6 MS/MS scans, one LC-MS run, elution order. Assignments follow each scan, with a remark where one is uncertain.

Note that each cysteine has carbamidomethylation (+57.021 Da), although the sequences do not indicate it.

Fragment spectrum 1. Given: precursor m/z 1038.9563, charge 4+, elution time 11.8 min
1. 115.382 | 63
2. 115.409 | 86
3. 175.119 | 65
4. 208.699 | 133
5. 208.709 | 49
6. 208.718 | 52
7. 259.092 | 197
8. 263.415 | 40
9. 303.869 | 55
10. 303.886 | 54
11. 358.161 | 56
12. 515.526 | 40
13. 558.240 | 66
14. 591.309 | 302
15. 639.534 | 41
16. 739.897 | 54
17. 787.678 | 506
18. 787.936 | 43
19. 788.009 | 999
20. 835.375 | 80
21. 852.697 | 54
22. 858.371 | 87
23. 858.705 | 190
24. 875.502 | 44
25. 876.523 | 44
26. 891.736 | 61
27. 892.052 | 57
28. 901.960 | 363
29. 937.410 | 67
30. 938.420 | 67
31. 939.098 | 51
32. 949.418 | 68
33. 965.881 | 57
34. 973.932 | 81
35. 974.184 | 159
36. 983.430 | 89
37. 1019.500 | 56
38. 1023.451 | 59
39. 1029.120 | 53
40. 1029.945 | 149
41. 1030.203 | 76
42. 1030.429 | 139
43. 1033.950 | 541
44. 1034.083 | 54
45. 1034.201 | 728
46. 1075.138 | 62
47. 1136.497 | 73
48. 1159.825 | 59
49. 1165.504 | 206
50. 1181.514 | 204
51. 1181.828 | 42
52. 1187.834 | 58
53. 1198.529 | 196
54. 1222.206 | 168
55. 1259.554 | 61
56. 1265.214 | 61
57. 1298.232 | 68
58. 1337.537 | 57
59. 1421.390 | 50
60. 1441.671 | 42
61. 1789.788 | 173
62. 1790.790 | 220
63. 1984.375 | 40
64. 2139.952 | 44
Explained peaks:
ion	m/z
y1	175.119
y5	591.309
y7	835.375
y11	1337.537
y19+++	787.678
y21+++	858.371
b2	259.092
b3	358.161
b5	558.240
b16	1789.788
b24+++	938.420
parent-NH3++++	1033.950
y19+++ M+1	788.009
y21+++ M+1	858.705
parent-NH3++++ M+1	1034.201
b16 M+1	1790.790
Ranked matches:
  EEVEAVSGEHHHHVPDHRHQGHRDEEEDEDVSTER as its M+3 isotope 45%
  EEVEAVSGEHHHHVPDHRHQ(deam)GHRDEEEDEDVSTER as its M+2 isotope 45%

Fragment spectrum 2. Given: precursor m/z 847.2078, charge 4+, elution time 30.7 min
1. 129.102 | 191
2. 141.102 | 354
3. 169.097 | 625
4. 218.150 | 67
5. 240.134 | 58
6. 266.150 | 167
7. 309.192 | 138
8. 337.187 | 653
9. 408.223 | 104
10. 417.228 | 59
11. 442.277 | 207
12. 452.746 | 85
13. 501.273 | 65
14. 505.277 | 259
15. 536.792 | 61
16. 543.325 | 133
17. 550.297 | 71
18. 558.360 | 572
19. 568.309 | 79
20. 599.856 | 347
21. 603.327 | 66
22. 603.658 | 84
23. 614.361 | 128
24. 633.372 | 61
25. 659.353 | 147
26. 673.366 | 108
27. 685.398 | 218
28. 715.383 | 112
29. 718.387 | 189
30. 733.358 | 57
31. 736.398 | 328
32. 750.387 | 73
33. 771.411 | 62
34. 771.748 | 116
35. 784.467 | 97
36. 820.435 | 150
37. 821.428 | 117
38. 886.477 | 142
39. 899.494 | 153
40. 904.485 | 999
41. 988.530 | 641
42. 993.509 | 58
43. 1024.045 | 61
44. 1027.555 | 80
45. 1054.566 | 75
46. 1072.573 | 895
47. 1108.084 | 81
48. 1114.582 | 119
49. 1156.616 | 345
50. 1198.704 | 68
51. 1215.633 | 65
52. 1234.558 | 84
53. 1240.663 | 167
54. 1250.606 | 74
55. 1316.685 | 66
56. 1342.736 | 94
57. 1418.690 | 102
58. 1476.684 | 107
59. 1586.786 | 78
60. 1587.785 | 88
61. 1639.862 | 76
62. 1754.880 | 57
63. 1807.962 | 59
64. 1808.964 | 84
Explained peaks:
ion	m/z
y5	558.360
y12	1342.736
y15	1639.862
y15++	820.435
y17	1807.962
y17+++	603.327
y19+++	659.353
y20++	1024.045
y21+++	715.383
y22++	1108.084
y23++	1156.616
y23+++	771.411
b6	568.309
b8	736.398
b9++	417.228
b10	904.485
b10++	452.746
b11++	501.273
b12	1072.573
b12++	536.792
b14	1240.663
y1-H2O	129.102
b5-H2O++	240.134
b6-H2O	550.297
b8-H2O	718.387
b9-H2O++	408.223
b10-H2O	886.477
b12-H2O	1054.566
int(PA-CO)	141.102
int(PA)	169.097
int(PAP)	266.150
int(PAPA)	337.187
int(PAPAPA)	505.277
y17+++ M+1	603.658
y23+++ M+1	771.748
y17 M+1	1808.964
Ranked matches:
  EAAKPAPAPAPAPAPAPAPAPEAPKEPAFDPKSVK as its M+2 isotope 90%

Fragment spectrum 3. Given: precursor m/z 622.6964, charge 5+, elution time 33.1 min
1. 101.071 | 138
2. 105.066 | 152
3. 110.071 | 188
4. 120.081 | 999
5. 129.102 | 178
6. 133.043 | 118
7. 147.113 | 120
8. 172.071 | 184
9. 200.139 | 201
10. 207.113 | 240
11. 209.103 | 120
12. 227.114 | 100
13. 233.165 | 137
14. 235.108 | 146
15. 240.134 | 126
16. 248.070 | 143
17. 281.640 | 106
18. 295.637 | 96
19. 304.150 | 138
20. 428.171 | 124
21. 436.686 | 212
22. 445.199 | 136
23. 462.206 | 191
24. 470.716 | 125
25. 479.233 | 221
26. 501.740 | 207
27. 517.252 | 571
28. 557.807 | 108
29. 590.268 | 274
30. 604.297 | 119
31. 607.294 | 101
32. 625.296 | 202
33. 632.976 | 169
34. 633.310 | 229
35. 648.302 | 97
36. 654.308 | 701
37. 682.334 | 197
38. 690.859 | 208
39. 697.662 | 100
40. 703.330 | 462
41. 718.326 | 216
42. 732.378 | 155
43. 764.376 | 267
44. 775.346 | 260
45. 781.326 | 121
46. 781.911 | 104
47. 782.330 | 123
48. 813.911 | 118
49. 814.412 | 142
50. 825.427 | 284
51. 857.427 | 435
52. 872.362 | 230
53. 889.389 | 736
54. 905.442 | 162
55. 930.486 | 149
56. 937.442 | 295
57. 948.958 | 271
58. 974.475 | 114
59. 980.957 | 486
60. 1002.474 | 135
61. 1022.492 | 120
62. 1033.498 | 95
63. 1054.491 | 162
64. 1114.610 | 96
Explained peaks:
ion	m/z
y1	147.113
y7	930.486
y9	1114.610
y9++	557.807
y11++	690.859
y12++	764.376
y13++	813.911
y14++	857.427
y15++	937.442
y15+++	625.296
y16++	980.957
y16+++	654.308
y17++	1054.491
y17+++	703.330
b3	462.206
b4	590.268
b4++	295.637
b5	718.326
b6	775.346
b7	889.389
b7++	445.199
b8	1002.474
b8++	501.740
y1-H2O	129.102
y12-CH4SO++	732.378
y13-CH4SO++	781.911
y14-CH4SO++	825.427
y15-CH4SO++	905.442
y16-CH4SO++	948.958
y17-CH4SO++	1022.492
b2-NH3	227.114
b7-NH3	872.362
b7-NH3++	436.686
a8	974.475
int(GN)	172.071
int(FS-CO)	207.113
int(FS)	235.108
int(SC)	248.070
imm Q	101.071
imm H	110.071
imm F	120.081
imm C(cam)	133.043
y13++ M+1	814.412
Ranked matches:
  SRW(diox)QQGNIFSCSVM(ox)HEALHNRFTQK 90%

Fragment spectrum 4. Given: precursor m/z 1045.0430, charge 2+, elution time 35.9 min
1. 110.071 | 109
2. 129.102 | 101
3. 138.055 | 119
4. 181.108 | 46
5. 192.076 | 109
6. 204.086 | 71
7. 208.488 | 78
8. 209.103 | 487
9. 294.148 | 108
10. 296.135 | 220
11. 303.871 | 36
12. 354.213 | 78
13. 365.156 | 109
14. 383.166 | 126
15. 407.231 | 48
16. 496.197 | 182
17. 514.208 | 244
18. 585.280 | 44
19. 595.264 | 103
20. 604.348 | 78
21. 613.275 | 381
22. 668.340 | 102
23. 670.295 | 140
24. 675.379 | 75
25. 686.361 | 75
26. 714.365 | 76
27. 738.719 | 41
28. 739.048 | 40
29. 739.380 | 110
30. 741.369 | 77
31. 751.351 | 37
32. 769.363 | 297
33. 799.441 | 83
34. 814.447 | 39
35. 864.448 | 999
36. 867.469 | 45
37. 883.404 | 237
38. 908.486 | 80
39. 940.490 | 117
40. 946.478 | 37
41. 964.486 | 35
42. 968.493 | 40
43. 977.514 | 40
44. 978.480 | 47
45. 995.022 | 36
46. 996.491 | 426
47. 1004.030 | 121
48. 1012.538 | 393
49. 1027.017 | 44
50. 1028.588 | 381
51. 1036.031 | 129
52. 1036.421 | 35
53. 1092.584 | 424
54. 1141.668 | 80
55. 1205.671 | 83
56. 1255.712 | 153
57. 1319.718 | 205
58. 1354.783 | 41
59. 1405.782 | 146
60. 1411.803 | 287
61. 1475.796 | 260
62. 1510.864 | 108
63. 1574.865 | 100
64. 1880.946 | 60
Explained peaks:
ion	m/z
y2	294.148
y3	407.231
y6	668.340
y7	739.380
y8	867.469
y10	1092.584
y11	1205.671
y12	1319.718
y14	1475.796
y15	1574.865
y18++	940.490
b2	209.103
b3	296.135
b4	383.166
b5	514.208
b6	613.275
b7	670.295
b8	769.363
b9	883.404
b10	996.491
y1-H2O	129.102
y6-CH4SO	604.348
y7-CH4SO	675.379
y10-CH4SO	1028.588
y11-CH4SO	1141.668
y12-CH4SO	1255.712
y13-CH4SO	1354.783
y14-CH4SO	1411.803
y15-CH4SO	1510.864
y18-CH4SO++	908.486
b4-H2O	365.156
b5-H2O	496.197
b6-H2O	595.264
b8-H2O	751.351
b10-H2O	978.480
a2	181.108
a6	585.280
a8	741.369
a10	968.493
parent-CH4SO++	1012.538
parent-NH3++	1036.031
int(PQK)	354.213
imm H	110.071
Ranked matches:
  AHSSMVGVNLPQKAGGFLM(ox)K as its M+1 isotope 99%

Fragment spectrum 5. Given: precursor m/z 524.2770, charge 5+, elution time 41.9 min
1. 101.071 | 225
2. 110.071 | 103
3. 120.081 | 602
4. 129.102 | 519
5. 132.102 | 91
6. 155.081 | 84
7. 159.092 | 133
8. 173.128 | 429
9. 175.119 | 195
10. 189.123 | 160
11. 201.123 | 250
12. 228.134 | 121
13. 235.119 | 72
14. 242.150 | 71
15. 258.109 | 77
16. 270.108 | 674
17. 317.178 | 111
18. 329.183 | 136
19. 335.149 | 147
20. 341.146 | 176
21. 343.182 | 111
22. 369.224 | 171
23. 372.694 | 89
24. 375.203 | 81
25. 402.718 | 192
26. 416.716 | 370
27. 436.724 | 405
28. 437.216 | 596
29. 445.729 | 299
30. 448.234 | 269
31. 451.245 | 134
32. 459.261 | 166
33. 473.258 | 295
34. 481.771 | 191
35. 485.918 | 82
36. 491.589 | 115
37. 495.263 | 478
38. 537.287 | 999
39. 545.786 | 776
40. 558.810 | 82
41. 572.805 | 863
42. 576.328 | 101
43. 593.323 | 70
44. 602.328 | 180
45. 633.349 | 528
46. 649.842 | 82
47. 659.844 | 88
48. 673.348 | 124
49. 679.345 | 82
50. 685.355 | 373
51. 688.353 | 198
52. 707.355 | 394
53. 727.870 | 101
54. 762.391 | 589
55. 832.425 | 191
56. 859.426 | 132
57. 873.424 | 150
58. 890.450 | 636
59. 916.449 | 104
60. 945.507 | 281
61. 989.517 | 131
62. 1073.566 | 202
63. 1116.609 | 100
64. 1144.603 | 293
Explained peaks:
ion	m/z
y1	175.119
y2	335.149
y3	448.234
y4	576.328
y5	633.349
y5++	317.178
y6	762.391
y7	890.450
y7++	445.729
y8	989.517
y8++	495.263
y9++	545.786
y10++	602.328
y11++	659.844
y12++	688.353
y13+++	491.589
b3	451.245
b5	685.355
b5++	343.182
b6	832.425
b6++	416.716
b7	945.507
b7++	473.258
b8	1073.566
b8++	537.287
b9	1144.603
b9++	572.805
b11++	649.842
b12++	707.355
y6-H2O++	372.694
y7-NH3	873.424
y7-H2O++	436.724
y7-NH3++	437.216
y10-H2O++	593.323
y12-H2O++	679.345
y13-H2O++	727.870
a9	1116.609
int(PG)	155.081
int(TV-CO)	173.128
int(TV)	201.123
int(VQ)	228.134
int(PH)	235.119
int(LQ)	242.150
int(QE)	258.109
int(PGD)	270.108
int(TVQ)	329.183
int(APGD)	341.146
imm Q	101.071
imm H	110.071
imm F	120.081
Ranked matches:
  FFRPHFLQAPGDLTVQEGKLCR as its M+1 isotope 99%

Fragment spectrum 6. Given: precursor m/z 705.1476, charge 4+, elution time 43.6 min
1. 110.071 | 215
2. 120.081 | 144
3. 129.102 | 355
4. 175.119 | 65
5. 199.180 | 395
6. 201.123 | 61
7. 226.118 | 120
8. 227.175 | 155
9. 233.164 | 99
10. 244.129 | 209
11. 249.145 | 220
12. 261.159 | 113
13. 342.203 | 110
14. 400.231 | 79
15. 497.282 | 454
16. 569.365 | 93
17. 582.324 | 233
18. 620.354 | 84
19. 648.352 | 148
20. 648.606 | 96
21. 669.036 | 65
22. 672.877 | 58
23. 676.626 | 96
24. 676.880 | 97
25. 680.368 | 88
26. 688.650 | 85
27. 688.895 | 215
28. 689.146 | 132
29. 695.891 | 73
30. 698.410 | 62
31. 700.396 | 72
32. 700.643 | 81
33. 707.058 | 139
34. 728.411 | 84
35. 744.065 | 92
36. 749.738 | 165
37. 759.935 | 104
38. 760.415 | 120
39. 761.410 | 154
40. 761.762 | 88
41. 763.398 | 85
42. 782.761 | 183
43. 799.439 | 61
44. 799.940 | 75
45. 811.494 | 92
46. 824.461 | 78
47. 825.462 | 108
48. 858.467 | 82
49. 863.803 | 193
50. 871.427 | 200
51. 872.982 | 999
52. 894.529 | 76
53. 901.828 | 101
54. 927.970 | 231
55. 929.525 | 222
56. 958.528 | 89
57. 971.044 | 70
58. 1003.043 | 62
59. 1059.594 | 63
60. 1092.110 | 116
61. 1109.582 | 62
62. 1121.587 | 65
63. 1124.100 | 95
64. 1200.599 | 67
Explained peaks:
ion	m/z
y1	175.119
y4	400.231
y5	497.282
y5++	249.145
y10	1121.587
y12++	695.891
y13++	759.935
y14++	824.461
y15++	872.982
y15+++	582.324
y16++	929.525
y17++	1003.043
y17+++	669.036
y18++	1059.594
y19++	1124.100
y19+++	749.738
y20+++	782.761
y21+++	825.462
y22+++	863.803
b2	227.175
b3	342.203
b5	569.365
b6	698.410
b7	811.494
b8	958.528
y17-CH4SO++	971.044
y19-CH4SO++	1092.110
b8-CH4SO	894.529
a2	199.180
parent-CH4SO++++	688.650
parent-NH3++++	700.396
int(PAG)	226.118
int(DK)	244.129
imm H	110.071
parent-CH4SO++++ M+1	688.895
parent-CH4SO++++ M+2	689.146
parent-NH3++++ M+1	700.643
Ranked matches:
  LLDKVELM(ox)LPEKLRPLYNHPAGPR as its M+2 isotope 99%

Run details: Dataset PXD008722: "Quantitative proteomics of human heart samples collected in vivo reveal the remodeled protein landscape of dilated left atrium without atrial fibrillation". Organism: Homo sapiens. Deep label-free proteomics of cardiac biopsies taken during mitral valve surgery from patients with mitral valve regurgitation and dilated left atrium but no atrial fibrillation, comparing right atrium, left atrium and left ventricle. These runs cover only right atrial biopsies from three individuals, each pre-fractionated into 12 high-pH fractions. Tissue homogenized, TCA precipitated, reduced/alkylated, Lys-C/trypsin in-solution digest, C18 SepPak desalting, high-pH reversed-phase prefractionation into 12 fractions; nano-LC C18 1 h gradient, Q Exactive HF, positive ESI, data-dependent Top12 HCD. Protein digestion was performed with trypsin. The technique used to fragment the peptides was HCD.